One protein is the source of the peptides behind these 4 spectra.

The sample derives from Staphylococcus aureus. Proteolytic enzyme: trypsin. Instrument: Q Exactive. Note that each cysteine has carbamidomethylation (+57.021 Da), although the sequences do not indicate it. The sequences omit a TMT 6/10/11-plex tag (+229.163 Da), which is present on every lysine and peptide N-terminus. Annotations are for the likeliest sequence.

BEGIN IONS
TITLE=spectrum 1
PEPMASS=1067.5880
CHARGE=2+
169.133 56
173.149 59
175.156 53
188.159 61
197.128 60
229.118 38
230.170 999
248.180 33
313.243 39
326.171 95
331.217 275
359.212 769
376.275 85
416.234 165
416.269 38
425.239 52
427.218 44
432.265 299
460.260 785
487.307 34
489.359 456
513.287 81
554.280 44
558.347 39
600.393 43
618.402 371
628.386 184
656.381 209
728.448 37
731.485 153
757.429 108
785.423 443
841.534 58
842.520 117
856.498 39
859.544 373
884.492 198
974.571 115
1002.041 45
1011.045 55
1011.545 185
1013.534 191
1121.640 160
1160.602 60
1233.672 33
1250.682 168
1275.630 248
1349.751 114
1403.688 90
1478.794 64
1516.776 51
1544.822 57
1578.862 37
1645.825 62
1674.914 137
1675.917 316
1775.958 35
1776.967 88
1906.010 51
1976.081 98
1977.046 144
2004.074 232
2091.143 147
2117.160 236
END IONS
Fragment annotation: 169.133 (internal-PV-CO); 197.128 (internal-PV); 229.118 (internal-VE); 230.170 (tag ion); 326.171 (internal-PVE); 331.217 (a1); 359.212 (b1); 425.239 (internal-PVEV); 427.218 (internal-TPVE); 432.265 (a2); 460.260 (b2); 487.307 (internal-EK); 489.359 (y2); 554.280 (internal-PVEVE); 600.393 (y3-H2O); 618.402 (y3); 628.386 (a4); 656.381 (b4); 728.448 (internal-QIEK); 731.485 (y4); 757.429 (a5); 785.423 (b5); 841.534 (y5-H2O); 842.520 (y5-NH3); 856.498 (a6); 859.544 (y5); 884.492 (b6); 974.571 (y6); 1002.041 (b13^2); 1013.534 (b7); 1121.640 (y7); 1160.602 (b8); 1250.682 (y8); 1275.630 (b9); 1349.751 (y9); 1403.688 (b10); 1478.794 (y10); 1516.776 (b11); 1645.825 (b12); 1674.914 (y12); 1775.958 (y13)
Plausible peptides:
#1 ETPVEVEFDQIEKL (confidence 99%)

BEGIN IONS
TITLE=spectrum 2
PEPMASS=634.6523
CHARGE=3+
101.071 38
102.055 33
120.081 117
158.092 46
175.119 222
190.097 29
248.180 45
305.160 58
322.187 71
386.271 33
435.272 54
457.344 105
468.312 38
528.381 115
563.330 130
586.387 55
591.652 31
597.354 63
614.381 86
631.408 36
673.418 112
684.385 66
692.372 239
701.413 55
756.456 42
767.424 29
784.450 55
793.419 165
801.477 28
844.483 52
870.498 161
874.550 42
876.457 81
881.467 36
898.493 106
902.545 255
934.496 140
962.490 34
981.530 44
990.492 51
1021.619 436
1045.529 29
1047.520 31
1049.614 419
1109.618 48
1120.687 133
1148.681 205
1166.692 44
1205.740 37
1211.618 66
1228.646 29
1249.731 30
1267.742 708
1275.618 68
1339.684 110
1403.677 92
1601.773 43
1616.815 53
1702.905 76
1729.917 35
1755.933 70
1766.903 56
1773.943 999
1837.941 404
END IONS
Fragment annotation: 101.071 (immonium Q); 102.055 (immonium E); 120.081 (immonium F); 158.092 (y1-NH3); 175.119 (y1); 305.160 (y2-NH3); 322.187 (y2); 386.271 (b1); 435.272 (y3); 457.344 (a2); 468.312 (b2-NH3); 563.330 (y4); 586.387 (a3); 597.354 (b3-NH3); 614.381 (b3); 673.418 (a4); 684.385 (b4-NH3); 692.372 (y5); 701.413 (b4); 784.450 (b5-CH4SO); 793.419 (y6); 876.457 (y7-CH4SO); 898.493 (b6-CH4SO); 934.496 (a6); 962.490 (b6); 990.492 (y8-CH4SO); 1045.529 (b7-CH4SO); 1275.618 (b9-CH4SO); 1403.677 (b10-CH4SO)
Plausible peptides:
#1 RVESM(+15.99)NM(+15.99)TEQIFR (confidence 99%)

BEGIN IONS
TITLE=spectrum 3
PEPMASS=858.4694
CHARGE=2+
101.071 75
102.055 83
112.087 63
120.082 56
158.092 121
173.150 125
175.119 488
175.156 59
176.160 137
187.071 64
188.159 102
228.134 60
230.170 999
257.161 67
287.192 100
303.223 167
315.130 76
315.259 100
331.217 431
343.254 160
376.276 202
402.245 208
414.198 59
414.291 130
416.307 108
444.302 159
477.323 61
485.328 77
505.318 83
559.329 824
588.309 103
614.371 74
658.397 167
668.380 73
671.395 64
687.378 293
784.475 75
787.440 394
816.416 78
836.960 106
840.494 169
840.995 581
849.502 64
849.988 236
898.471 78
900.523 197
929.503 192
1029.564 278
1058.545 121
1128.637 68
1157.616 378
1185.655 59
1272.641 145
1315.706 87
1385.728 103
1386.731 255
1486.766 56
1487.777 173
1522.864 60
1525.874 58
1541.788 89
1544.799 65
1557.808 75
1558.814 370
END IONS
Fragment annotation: 101.071 (immonium Q); 102.055 (immonium E); 112.087 (immonium R-NH3); 158.092 (y1-NH3); 175.119 (y1); 187.071 (internal-GE); 228.134 (internal-QV); 230.170 (tag ion); 257.161 (y2-NH3); 303.223 (a1); 315.130 (internal-GEQ); 331.217 (b1); 402.245 (y3); 414.198 (internal-VGEQ); 416.307 (a2); 444.302 (b2); 559.329 (b3); 588.309 (y5); 658.397 (b4); 687.378 (y6); 787.440 (b5); 816.416 (y7); 900.523 (b6); 929.503 (y8); 1029.564 (b7); 1058.545 (y9); 1128.637 (b8); 1157.616 (y10); 1185.655 (b9); 1272.641 (y11); 1385.728 (y12)
Plausible peptides:
#1 TIDVELEVGEQVR (confidence 99%)

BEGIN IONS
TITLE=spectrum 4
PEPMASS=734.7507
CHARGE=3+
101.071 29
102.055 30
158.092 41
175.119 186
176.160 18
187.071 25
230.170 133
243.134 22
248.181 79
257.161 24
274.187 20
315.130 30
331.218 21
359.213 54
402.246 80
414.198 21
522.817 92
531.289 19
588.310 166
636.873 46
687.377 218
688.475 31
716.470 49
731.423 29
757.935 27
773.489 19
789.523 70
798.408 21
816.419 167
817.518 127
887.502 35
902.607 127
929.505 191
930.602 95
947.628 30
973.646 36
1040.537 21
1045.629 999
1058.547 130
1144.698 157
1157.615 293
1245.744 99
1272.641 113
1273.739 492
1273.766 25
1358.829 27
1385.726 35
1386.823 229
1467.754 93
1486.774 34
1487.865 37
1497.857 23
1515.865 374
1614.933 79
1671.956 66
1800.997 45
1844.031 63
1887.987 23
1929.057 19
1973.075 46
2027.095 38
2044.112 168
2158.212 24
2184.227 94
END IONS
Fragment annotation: 101.071 (immonium Q); 102.055 (immonium E); 158.092 (y1-NH3); 175.119 (y1); 187.071 (internal-GE); 230.170 (tag ion); 243.134 (internal-EL); 257.161 (y2-NH3); 274.187 (y2); 315.130 (internal-GEQ); 331.218 (a1); 359.213 (b1); 402.246 (y3); 414.198 (internal-VGEQ); 531.289 (y4); 588.310 (y5); 687.377 (y6); 688.475 (a2); 716.470 (b2); 789.523 (a3); 798.408 (y7-H2O); 816.419 (y7); 817.518 (b3); 902.607 (a4); 929.505 (y8); 930.602 (b4); 1040.537 (y9-H2O); 1045.629 (b5); 1058.547 (y9); 1144.698 (b6); 1157.615 (y10); 1245.744 (a7); 1272.641 (y11); 1273.739 (b7); 1358.829 (a8); 1385.726 (y12); 1386.823 (b8); 1486.774 (y13); 1487.865 (a9); 1497.857 (b9-H2O); 1515.865 (b9); 1614.933 (b10); 1671.956 (b11); 1800.997 (b12); 1844.031 (y14); 1929.057 (b13)
Plausible peptides:
#1 EKTIDVELEVGEQVR (confidence 99%)

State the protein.
Transcription termination/antitermination protein NusG (nusG, P0A095).

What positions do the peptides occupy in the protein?
RVESMNMTEQIFR (30-42), EKTIDVELEVGEQVR (122-136), TIDVELEVGEQVR (124-136), ETPVEVEFDQIEKL (169-182).

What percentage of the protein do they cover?
23% (42 of 182 residues).